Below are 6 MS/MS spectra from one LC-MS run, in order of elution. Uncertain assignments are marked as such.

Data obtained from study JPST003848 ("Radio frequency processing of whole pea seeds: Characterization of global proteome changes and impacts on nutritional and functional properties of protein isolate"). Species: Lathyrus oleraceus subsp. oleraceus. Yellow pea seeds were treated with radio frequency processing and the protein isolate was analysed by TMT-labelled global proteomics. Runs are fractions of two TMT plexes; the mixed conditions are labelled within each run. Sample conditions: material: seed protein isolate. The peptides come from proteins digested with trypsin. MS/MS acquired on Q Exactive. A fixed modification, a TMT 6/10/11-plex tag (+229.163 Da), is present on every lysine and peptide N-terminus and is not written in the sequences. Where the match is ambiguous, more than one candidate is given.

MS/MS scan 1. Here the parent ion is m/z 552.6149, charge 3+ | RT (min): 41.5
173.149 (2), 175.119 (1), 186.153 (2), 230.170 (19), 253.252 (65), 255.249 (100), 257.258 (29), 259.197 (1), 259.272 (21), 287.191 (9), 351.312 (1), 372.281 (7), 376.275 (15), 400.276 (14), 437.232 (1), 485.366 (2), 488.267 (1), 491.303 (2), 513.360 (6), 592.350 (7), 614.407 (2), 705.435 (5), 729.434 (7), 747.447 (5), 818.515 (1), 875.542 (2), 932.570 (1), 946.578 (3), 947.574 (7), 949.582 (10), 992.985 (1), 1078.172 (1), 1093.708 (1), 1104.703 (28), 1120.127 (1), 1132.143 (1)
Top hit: no reliable match

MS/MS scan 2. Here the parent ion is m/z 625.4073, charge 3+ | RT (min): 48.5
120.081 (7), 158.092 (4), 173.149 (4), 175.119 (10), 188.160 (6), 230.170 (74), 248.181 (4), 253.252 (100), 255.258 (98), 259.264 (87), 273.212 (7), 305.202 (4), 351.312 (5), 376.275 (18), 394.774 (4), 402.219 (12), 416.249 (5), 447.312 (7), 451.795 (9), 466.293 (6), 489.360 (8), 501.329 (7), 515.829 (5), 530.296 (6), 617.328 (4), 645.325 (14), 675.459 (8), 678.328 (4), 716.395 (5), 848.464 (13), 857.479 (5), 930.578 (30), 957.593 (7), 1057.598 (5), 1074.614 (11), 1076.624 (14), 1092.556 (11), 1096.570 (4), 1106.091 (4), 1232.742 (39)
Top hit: KASANVVSIVAK
Match confidence: weak
Fragment matches: 230.170 cleaved tag, 376.275 y_1, 447.312 y_2, 930.578 b_5

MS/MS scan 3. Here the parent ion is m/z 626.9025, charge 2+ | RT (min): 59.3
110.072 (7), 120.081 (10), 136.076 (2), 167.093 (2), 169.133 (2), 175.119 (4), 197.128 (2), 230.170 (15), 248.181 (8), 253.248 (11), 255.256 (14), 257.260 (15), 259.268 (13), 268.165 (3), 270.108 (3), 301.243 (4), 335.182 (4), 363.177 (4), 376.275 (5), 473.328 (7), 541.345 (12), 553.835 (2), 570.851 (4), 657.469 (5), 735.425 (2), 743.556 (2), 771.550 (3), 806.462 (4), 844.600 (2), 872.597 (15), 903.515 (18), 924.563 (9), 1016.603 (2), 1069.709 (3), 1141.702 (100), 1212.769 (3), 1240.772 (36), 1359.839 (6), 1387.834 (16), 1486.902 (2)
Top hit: VPVLVIGGGGR
Match confidence: weak
Fragment matches: 175.119 y_1, 230.170 cleaved tag, 301.243 a_1, 924.563 y_10
Likely co-fragmented peptide: AKLTPGDVFVIPAGHPVAVR (4+, m/z 626.38): 541.345 y_5, 735.425 y_7, 771.550 b_3, 806.462 y_8, 872.597 b_4, 903.515 y_9, 1016.603 y_10, 1141.702 b_7, 1240.772 b_8, 1387.834 b_9, 1486.902 b_10

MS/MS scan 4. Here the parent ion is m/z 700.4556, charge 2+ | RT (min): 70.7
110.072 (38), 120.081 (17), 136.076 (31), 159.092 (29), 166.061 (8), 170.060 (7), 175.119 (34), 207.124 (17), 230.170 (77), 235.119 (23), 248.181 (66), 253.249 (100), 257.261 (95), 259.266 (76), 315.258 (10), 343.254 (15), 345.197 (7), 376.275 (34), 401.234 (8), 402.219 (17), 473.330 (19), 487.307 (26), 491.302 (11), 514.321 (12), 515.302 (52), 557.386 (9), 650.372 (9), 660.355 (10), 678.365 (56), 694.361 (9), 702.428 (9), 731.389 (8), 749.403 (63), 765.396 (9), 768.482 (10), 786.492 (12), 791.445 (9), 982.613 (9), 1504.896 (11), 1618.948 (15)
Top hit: not identified

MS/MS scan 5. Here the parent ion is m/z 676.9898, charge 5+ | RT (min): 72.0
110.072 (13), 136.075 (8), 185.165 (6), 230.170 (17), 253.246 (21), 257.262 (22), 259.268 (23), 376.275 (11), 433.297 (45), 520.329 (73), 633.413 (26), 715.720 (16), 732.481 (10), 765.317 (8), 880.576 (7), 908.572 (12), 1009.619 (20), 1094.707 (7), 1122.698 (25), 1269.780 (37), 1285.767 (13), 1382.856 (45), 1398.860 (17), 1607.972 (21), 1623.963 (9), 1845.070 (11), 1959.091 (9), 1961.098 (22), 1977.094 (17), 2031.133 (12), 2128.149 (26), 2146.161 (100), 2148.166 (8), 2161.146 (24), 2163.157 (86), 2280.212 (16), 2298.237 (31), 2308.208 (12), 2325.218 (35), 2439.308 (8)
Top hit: no peptide assigned

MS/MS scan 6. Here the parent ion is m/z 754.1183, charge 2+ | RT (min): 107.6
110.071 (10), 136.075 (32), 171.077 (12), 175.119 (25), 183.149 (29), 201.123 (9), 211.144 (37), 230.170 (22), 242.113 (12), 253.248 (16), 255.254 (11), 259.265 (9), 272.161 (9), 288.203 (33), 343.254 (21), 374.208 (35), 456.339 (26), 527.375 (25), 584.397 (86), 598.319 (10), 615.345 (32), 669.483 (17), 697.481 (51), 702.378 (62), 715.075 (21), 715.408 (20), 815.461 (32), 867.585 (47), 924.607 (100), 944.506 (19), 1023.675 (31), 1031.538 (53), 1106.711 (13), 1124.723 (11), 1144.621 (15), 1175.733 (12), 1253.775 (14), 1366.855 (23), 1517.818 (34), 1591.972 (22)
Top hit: unidentified
A peptide near this m/z would explain some peaks: LLAGIGIGVTSAIVPLYISEISPTEIR (4+, m/z 753.70): 175.119 y_1, 288.203 y_2, 456.339 b_2, 527.375 b_3, 584.397 b_4, 615.345 y_5, 697.481 b_5, 702.378 y_6, 815.461 y_7, 867.585 b_7, 924.607 b_8, 944.506 y_8, 1023.675 b_9, 1031.538 y_9, 1124.723 b_10, 1144.621 y_10, 1517.818 y_13